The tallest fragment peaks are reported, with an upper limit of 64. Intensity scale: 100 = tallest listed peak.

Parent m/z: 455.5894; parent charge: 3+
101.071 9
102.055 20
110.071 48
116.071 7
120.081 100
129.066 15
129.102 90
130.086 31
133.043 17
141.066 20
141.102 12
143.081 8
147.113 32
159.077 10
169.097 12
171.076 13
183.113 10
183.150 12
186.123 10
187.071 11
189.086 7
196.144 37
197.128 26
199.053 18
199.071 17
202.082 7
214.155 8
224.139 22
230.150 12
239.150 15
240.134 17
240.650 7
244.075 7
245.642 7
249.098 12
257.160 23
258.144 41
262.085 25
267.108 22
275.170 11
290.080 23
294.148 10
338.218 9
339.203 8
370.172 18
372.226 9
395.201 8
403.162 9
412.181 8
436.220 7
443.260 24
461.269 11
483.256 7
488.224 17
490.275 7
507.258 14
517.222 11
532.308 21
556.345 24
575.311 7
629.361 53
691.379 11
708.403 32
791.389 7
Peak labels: 147.113 y1 +K; 461.269 y4 +SNI; 532.308 y5 +A; 629.361 y6 +P; 267.108 b2 +HE; 395.201 b3 +K; 129.102 y1-H2O; 130.086 y1-NH3; 443.260 y4-H2O; 258.144 y5-NH3++; 249.098 b2-H2O; 490.275 b4-H2O; 245.642 b4-H2O++; 370.172 int(PASN); 483.256 int(PASNI); 102.055 immonium E; 110.071 immonium H
Peptide: HEKIEVPASNIK
P(correct): 99%
Modifications: none
Calculated monoisotopic mass: 1363.7460 Da
Mass error: +0.3 ppm
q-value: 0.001
Species: Priestia megaterium
Order not shown by the fragments: H1-E2, I4-V6, S9-I11

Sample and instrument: Material from Priestia megaterium NBRC 15308 = ATCC 14581 was analysed. Protein digestion was performed with trypsin. The mass spectrometer used for acquisition was Q Exactive.